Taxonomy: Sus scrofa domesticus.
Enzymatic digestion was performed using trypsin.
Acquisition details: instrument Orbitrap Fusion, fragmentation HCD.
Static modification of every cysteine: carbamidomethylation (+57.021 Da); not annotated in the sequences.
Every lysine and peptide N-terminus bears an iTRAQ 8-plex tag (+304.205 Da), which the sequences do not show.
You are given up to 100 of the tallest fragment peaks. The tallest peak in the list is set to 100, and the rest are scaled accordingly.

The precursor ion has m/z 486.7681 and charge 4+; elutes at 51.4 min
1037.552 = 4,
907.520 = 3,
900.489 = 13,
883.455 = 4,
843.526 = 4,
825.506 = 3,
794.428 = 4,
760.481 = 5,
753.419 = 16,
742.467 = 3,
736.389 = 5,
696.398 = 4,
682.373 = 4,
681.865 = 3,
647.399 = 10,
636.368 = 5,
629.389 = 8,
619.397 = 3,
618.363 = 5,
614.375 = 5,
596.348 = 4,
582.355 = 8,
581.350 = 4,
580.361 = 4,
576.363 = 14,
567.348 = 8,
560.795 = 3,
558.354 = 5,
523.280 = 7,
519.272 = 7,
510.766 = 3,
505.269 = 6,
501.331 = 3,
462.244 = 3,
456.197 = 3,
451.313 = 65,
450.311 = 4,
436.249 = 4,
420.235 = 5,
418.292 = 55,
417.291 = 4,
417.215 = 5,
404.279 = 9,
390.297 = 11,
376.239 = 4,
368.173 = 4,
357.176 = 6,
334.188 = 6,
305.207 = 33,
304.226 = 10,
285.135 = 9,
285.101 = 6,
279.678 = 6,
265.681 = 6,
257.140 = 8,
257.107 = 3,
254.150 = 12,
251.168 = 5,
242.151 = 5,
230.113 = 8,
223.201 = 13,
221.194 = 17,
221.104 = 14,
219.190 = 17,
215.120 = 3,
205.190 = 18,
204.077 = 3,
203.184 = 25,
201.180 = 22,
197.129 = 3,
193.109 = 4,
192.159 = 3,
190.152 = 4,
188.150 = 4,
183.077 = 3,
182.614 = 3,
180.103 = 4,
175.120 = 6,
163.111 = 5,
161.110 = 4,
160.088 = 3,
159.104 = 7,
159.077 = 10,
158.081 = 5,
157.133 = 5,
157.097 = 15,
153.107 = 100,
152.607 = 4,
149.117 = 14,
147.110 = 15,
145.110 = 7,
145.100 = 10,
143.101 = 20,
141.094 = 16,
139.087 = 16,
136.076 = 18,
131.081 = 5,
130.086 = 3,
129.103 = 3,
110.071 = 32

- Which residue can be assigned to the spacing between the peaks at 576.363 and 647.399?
  The residue mass of alanine (A) is 71.037, which matches the gap of 71.036.

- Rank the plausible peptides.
  LTGAIM[+15.9949]HFGNMK (0.99)

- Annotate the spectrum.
  451.313 -> y1; 418.292 -> b1; 110.071 -> imm H; 753.419 -> y4; 576.363 -> b3; 900.489 -> y5; 390.297 -> a1; 647.399 -> b4; 582.355 -> y2; 230.113 -> internal-TGA; 629.389 -> b4-H2O; 519.272 -> y6++; 558.354 -> b3-H2O; 736.389 -> y4-NH3; 242.151 -> internal-GAI; 760.481 -> b5; 1037.552 -> y6; 696.398 -> y3; 883.455 -> y5-NH3; 501.331 -> b2-H2O; 456.197 -> internal-HFGN; 907.520 -> b6; 742.467 -> b5-H2O; 681.865 -> b10++; 510.766 -> y6-NH3++

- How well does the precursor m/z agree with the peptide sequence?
  The theoretical m/z is 486.7718, which gives an error of -7.7 ppm.

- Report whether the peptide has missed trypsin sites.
  Missed cleavages: none.